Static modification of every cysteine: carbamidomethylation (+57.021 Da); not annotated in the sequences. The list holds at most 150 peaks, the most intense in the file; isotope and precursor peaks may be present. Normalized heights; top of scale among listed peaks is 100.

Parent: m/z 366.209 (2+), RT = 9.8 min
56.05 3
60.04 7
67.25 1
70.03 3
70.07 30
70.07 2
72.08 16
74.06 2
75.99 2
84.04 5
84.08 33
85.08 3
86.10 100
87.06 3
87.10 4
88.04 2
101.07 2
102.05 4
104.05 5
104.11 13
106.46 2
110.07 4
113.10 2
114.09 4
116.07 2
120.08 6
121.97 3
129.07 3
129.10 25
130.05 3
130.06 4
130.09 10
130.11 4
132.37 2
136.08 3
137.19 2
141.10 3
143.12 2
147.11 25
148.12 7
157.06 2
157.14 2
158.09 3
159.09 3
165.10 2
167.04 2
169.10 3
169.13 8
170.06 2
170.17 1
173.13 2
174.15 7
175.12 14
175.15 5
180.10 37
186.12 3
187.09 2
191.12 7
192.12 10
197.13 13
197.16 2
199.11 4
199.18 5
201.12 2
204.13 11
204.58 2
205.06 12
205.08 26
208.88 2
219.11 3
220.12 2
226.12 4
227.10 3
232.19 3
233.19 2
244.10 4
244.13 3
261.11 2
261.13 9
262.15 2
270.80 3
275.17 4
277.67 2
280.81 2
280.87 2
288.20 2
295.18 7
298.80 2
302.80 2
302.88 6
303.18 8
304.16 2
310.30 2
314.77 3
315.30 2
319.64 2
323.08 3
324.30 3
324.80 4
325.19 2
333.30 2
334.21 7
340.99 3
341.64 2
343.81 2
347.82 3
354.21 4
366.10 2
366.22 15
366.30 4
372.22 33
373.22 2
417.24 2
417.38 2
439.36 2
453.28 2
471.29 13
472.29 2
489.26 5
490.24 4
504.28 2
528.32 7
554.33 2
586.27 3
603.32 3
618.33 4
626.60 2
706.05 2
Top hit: LM(+15.99)VPAGK [very strong]
Modified residues: oxidation on M2; Chemical formula: C32H58N8O9S; Calculated mass: 730.4047 Da; Explained intensity: 47%; Cleavages seen: 6 of 6; From protein: Dehydrogenase/reductase SDR family member 1 (Dhrs1, Q99L04); Location: 137-143; Precursor neutral mass: 730.403 Da; Order not shown by the fragments: none
Annotated peaks: 70.07 imm P; 72.08 imm V; 84.08 imm K-NH3; 85.08 imm K-NH3 M+1; 86.10 imm L/I; 87.10 imm L/I M+1; 104.05 imm M; 129.10 y1-H2O; 130.09 y1-NH3; 147.11 y1; 148.12 y1 M+1; 186.12 y2-H2O; 197.13 b2-CH4SO; 204.13 y2; 226.12 int. PAG; 261.13 b2; 275.17 y3; 325.19 int. VPAG; 334.21 p-CH4SO(2+); 354.21 y4-H2O; 372.22 y4; 373.22 y4 M+1; 471.29 y5; 472.29 y5 M+1; 554.33 y6-CH4SO; 618.33 y6

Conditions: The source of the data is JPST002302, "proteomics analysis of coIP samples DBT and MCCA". The sample derives from Mus musculus. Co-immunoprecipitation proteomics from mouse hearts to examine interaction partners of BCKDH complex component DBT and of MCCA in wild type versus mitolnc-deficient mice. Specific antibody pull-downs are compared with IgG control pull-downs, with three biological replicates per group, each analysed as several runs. The sample: genotype: wild type; treatment: anti-DBT antibody pull-down. Proteolysis was carried out with trypsin. Acquisition: HCD on Q Exactive.